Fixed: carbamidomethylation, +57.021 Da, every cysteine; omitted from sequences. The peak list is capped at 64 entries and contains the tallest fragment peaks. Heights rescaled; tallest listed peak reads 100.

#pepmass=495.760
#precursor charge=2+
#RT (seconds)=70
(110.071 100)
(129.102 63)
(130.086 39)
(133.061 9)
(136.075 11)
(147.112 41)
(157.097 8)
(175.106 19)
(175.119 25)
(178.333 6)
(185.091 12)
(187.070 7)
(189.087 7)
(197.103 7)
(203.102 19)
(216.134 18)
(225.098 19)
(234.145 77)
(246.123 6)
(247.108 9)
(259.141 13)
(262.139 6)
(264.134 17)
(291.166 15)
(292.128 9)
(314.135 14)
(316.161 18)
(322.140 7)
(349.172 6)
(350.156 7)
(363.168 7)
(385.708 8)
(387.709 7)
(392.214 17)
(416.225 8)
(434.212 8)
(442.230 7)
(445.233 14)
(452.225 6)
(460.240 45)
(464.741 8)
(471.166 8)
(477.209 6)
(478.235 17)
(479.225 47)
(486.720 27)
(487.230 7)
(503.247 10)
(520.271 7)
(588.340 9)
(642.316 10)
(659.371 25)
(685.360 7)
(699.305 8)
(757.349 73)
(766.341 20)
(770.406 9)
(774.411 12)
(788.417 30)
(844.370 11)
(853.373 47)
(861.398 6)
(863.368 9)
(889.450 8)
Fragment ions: y1-H2O at 129.102; y1-NH3 at 130.086; y1 at 147.112; a2 at 175.106; b2-H2O at 185.091; b2 at 203.102; y2-H2O at 216.134; y2 at 234.145; b3-H2O at 314.135; y7-H2O^2+ at 385.708; y4-H2O at 442.230; y8^2+ at 445.233; y4 at 460.240; y5 at 588.340; y6 at 659.371; y7-H2O at 770.406; y7 at 788.417; y8 at 889.450
Top candidate: TTEAKPESK (high, 99%)
Molecular formula: C41H71N11O17
Calculated monoisotopic mass: 989.5029 Da
Explained intensity: 39%
Cleavages seen: 7 of 8
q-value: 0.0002
Source protein: E3 ubiquitin-protein ligase UBR5 (UBR5, O95071)
Protein's organism: Homo sapiens
Neutral mass: 989.505 Da
Residues whose order the peaks leave open: P6-E7
Likely also present: HSMDQTGSK (2+), giving b2 at 225.098; y3 at 291.166; y4 at 392.214; b4 at 471.166; y5 at 520.271; y7 at 766.341; y8 at 853.373

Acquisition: Sample organism: Homo sapiens. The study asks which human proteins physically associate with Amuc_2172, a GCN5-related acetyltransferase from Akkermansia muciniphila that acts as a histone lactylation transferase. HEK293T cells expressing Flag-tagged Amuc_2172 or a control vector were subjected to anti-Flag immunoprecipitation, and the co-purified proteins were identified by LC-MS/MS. Recorded for this sample: strain: HEK293T; material: cells; genotype: control vector; treatment: control (empty vector); extract: anti-Flag immunoprecipitation. Proteolytic enzyme: trypsin. Fragmentation was carried out by HCD, with Orbitrap Fusion Lumos as the instrument.